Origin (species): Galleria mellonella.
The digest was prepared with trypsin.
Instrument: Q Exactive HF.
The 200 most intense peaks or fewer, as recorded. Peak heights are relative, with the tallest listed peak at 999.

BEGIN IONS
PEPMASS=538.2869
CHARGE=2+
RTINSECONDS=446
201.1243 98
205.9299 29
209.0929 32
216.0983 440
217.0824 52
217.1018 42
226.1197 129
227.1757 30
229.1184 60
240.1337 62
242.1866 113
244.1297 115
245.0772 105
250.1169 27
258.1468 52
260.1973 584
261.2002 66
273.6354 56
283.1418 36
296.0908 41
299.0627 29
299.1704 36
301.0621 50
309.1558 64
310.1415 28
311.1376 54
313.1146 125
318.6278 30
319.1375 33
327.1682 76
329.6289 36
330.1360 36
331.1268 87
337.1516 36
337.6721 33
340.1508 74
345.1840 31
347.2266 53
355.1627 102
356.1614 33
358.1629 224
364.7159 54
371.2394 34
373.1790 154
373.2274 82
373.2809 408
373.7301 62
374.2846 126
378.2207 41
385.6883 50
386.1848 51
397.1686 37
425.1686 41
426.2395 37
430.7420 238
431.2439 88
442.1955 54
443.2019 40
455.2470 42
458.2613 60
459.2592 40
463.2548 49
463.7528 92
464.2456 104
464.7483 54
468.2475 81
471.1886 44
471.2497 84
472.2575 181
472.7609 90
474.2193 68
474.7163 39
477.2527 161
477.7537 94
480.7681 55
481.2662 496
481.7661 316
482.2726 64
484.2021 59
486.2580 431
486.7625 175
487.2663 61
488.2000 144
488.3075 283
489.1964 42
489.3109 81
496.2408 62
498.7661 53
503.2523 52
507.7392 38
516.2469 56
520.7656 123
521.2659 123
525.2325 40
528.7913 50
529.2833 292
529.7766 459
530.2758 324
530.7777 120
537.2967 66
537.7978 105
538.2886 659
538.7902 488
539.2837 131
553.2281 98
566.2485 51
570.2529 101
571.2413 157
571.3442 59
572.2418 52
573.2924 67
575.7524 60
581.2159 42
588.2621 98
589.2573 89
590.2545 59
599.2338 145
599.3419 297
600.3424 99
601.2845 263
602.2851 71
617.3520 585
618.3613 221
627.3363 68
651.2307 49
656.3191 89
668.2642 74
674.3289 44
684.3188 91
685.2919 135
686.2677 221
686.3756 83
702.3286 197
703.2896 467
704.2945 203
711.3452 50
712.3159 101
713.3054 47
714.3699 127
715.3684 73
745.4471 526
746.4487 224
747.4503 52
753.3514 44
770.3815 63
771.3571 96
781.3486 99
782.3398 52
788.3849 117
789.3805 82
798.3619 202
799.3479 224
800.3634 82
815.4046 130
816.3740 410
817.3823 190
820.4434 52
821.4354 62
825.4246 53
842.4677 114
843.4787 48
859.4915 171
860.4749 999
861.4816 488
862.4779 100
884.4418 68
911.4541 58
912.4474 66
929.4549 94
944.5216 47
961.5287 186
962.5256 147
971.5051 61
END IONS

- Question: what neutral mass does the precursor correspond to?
  M = (m/z − 1.00728) × 2 = 1074.559 Da.

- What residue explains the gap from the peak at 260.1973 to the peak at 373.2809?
  The spacing comes out at 113.0836. That corresponds to leucine or isoleucine (L/I), residue mass 113.0841.

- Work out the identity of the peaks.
  260.20 y2 +LK | 373.28 y3 +L | 488.31 y4 +D | 617.35 y5 +E | 745.45 y6 +K | 373.23 y6^2 | 860.47 y7 +N[+0.9840] | 430.74 y7^2 | 961.53 y8 +T | 481.27 y8^2 | 216.10 b2 +NT | 331.13 b3 +N[+0.9840] | 588.26 b5 +KE | 703.29 b6 +D | 816.37 b7 +L | 929.45 b8 +L | 242.19 y2-H2O | 599.34 y5-H2O | 364.72 y6-NH3^2 | 842.47 y7-H2O | 472.26 y8-H2O^2 | 313.11 b3-H2O | 442.20 b4-NH3 | 570.25 b5-H2O | 571.24 b5-NH3 | 686.27 b6-NH3 | 798.36 b7-H2O | 799.35 b7-NH3 | 911.45 b8-H2O | 788.38 a7 | 529.28 prec-H2O^2 | 529.78 prec-NH3^2 | 538.29 prec^2 | 201.12 int. DL-CO | 217.08 int. TN[+0.9840] | 227.18 int. LL | 229.12 int. DL | 240.13 int. KE-H2O | 244.13 int. N[+0.9840]K | 245.08 int. ED | 258.15 int. KE | 340.15 int. EDL-H2O | 358.16 int. EDL | 471.25 int. EDLL | 474.22 int. TN[+0.9840]KE | 486.26 int. KEDL | 488.20 int. N[+0.9840]KED | 217.10 b2+i | 261.20 y2+i | 373.73 y6^2+i | 374.28 y3+i | 431.24 y7^2+i | 472.76 y8-H2O^2+i | 481.77 y8^2+i | 482.27 y8^2+2i | 489.31 y4+i | 530.28 prec-NH3^2+i | 530.78 prec-NH3^2+2i | 538.79 prec^2+i | 572.24 b5-NH3+i | 600.34 y5-H2O+i | 618.36 y5+i | 704.29 b6+i | 746.45 y6+i | 747.45 y6+2i | 817.38 b7+i | 843.48 y7-H2O+i | 861.48 y7+i | 862.48 y7+2i | 962.53 y8+i

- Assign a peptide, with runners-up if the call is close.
  1) NTN[+0.9840]KEDLLK (prob. 99%)

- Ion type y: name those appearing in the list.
  y2, y3, y4, y5, y6, y7 and y8.

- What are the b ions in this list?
  b2, b3, b5, b6, b7 and b8.